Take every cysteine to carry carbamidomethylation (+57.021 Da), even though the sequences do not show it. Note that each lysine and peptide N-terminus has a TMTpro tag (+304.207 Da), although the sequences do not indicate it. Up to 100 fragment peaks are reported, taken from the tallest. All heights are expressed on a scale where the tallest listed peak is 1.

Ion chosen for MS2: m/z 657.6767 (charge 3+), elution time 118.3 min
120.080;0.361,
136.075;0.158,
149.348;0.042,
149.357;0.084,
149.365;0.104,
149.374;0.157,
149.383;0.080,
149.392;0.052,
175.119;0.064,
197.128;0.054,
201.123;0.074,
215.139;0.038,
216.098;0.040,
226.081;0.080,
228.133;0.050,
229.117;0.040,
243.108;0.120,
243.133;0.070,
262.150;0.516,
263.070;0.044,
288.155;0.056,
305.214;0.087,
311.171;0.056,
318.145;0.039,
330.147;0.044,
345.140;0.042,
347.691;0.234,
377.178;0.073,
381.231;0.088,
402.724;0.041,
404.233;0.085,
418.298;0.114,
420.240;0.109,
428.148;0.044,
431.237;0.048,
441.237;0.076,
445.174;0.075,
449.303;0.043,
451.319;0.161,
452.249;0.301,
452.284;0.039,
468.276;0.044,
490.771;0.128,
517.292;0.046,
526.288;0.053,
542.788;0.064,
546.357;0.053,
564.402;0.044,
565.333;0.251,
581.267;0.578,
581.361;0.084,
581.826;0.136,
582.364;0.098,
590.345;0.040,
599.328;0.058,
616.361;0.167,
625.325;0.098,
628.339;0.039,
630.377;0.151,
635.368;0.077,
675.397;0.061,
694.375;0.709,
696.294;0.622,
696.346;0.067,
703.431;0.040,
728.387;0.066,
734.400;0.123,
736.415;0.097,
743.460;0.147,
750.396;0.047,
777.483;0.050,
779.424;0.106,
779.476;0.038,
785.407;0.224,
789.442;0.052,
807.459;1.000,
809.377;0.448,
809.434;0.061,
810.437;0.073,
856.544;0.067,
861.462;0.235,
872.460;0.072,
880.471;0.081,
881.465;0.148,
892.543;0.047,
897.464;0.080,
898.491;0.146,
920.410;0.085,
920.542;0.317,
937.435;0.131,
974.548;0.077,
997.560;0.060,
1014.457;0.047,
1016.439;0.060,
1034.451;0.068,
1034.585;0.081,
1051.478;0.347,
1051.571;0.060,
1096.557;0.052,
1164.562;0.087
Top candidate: M[Oxidation]LELLNQLDGFDSR 0.99
PTMs: oxidation on M1
Precursor mass error: -1.1 ppm
Share of listed intensity explained: 55%
Bonds covered: 12 of 13
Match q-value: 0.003
From protein: 26S proteasome regulatory subunit 4 (PSMC1, P62191)
Position in protein: 309-322
Cleavage: one end was not made by the enzyme
Assignments:
175.119,y1
262.150,y2
377.178,y3
581.267,y5
696.294,y6
809.377,y7
937.435,y8
1051.478,y9
1164.562,y10
452.249,b1
565.333,b2
694.375,b3
807.459,b4
920.542,b5
1034.585,b6
920.410,y8-NH3
1034.451,y9-NH3
630.377,b3-CH4SO
743.460,b4-CH4SO
789.442,b4-H2O
856.544,b5-CH4SO
892.543,a5
201.123,int LD-CO
215.139,int LE-CO
228.133,int LN
229.117,int LD
243.108,int NQ
243.133,int LE
120.080,imm F
305.214,tag ion

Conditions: The specimen is from Homo sapiens. Conditions of this sample: strain: GSC456; material: glioblastoma stem cells; health: glioblastoma; fraction: 04. The peptides come from proteins digested with trypsin. MS instrument: Orbitrap Fusion Lumos | fragmentation: HCD.